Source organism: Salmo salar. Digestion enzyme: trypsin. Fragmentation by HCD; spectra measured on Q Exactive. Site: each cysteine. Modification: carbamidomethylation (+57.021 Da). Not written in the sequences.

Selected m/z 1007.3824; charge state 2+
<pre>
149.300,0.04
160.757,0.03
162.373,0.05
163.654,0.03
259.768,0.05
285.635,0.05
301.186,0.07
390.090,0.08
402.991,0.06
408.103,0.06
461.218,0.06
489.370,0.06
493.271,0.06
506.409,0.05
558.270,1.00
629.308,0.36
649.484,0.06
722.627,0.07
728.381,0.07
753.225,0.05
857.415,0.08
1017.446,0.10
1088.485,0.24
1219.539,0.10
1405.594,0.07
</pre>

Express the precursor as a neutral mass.
2012.750 Da, obtained as 2 × (m/z − 1.00728).

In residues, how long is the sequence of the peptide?
The peptide has 18 residues.

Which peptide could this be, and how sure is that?
CSCNSGEMACEVAPCGPK (0.99)

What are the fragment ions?
301.186 is y3, 390.090 is b3-H2O, 408.103 is b3, 461.218 is y4, 558.270 is y5, 629.308 is y6, 728.381 is y7, 857.415 is y8, 1017.446 is y9, 1088.485 is y10, 1219.539 is y11, 1405.594 is y13

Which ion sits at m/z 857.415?
Peak at m/z 857.415, assigned y8: the last 8 residues (EVAPCGPK), charge 1+.

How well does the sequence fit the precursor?
A theoretical m/z of 1007.3832 puts the error at -0.8 ppm.

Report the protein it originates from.
LOW QUALITY PROTEIN: IgGFc-binding protein (LOC106577653, A0ABM3ECK6), residues 6420 to 6437 (not unique: other genes encoding it, 2).

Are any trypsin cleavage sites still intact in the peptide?
None were missed.